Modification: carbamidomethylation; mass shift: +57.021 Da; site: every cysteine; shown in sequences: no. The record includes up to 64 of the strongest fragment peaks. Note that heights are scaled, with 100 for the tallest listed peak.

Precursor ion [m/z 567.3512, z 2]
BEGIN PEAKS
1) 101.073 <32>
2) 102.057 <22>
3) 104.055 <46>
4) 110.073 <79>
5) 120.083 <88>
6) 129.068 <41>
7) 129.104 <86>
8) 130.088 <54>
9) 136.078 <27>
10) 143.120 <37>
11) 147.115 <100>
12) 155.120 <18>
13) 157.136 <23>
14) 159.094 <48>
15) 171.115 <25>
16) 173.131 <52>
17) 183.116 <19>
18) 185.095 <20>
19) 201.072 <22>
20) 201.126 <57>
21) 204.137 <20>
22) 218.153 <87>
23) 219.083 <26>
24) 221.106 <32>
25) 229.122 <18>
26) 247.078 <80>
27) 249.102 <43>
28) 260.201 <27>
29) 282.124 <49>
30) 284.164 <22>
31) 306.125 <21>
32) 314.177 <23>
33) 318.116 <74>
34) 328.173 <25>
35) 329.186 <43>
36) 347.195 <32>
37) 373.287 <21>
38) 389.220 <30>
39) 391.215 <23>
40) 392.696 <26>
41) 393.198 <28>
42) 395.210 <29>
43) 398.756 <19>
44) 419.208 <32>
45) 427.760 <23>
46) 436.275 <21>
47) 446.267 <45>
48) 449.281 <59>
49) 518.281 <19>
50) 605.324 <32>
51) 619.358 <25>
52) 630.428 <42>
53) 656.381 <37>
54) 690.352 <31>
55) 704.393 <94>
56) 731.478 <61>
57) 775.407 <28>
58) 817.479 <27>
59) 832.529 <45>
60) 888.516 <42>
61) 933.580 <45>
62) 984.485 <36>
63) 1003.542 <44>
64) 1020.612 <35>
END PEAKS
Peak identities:
m/z 147.115: y1
m/z 129.104: y1-H2O
m/z 731.478: y7
m/z 201.126: b2
m/z 130.088: y1-NH3
m/z 173.131: a2
m/z 933.580: y9
m/z 832.529: y8
m/z 630.428: y6
m/z 1020.612: y10
m/z 260.201: y2
m/z 284.164: b3-H2O
m/z 373.287: y3
m/z 183.116: b2-H2O
First choice: LSTTTGSILIK (99%)
Elemental formula: C50H92N12O17
Mass error: +15.4 ppm
Explained intensity: 26%
Cleavages seen: 8 of 10
Neutral mass: 1132.688 Da

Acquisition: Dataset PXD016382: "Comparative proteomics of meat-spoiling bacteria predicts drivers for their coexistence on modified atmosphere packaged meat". Sample conditions: material: bacterial cells; medium: meat simulation medium; time: exponential growth phase. Proteolytic enzyme: trypsin. Instrument: Q Exactive HF-X, HCD.